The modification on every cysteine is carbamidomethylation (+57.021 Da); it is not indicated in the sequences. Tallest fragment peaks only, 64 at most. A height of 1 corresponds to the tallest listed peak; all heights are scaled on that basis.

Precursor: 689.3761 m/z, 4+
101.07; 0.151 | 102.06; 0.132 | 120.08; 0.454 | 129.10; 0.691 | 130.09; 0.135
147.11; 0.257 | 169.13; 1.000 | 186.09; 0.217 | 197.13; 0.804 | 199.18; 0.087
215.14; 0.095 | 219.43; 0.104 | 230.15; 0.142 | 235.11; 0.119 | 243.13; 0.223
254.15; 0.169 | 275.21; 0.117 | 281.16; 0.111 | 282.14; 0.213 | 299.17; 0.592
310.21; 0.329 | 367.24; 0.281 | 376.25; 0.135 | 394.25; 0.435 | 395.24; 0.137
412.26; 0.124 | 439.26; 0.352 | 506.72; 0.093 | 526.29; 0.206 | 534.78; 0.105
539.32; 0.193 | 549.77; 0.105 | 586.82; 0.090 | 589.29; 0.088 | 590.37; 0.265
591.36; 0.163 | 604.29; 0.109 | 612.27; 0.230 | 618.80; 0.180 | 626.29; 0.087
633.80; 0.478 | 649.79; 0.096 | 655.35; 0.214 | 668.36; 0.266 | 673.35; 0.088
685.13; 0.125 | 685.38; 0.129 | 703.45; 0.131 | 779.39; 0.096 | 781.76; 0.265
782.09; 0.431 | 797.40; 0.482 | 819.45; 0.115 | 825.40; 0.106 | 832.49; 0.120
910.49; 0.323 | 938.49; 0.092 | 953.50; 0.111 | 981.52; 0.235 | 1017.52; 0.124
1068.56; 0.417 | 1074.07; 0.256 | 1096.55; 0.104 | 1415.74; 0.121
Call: QGLLPVLES(fo)FKVSFLSALEEYTKK - likely, 65% / QGLLPVLESFK(fo)VSFLSALEEYTKK - unlikely, 10% / QGLLPVLESFKVS(fo)FLSALEEYTKK - unlikely, 5% / anything else - unlikely, 20%
Localization is not certain.
Annotation (best match): 101.07 -> a1; 102.06 -> E immonium; 120.08 -> F immonium; 129.10 -> y1-H2O; 130.09 -> y1-NH3; 147.11 -> y1; 169.13 -> internal-PV-CO; 186.09 -> b2; 197.13 -> internal-PV; 215.14 -> internal-LE-CO; 230.15 -> internal-TK; 235.11 -> internal-SF; 243.13 -> internal-LE; 275.21 -> y2; 281.16 -> b3-H2O; 282.14 -> b3-NH3; 299.17 -> b3; 310.21 -> internal-LPV; 376.25 -> y3; 394.25 -> b4-H2O; 412.26 -> b4; 439.26 -> internal-PVLE; 534.78 -> y9^2+; 539.32 -> y4; 590.37 -> b6-H2O; 668.36 -> y5; 685.13 -> precursor-NH3^4+; 685.38 -> precursor-NH3^4+ M+1; 703.45 -> b7-H2O; 779.39 -> y6-H2O; 781.76 -> y20^3+; 782.09 -> y20^3+ M+1; 797.40 -> y6; 819.45 -> y21^3+; 832.49 -> b8-H2O; 910.49 -> y7; 981.52 -> y8; 1017.52 -> y17^2+; 1068.56 -> y9; 1074.07 -> y18^2+; 1415.74 -> y12

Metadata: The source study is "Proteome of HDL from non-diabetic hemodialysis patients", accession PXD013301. Source organism: Homo sapiens. Experimental condition: material: HDL from plasma; clinical group: hemodialysis, non-diabetic. Enzyme: trypsin. Instrument used: Q Exactive.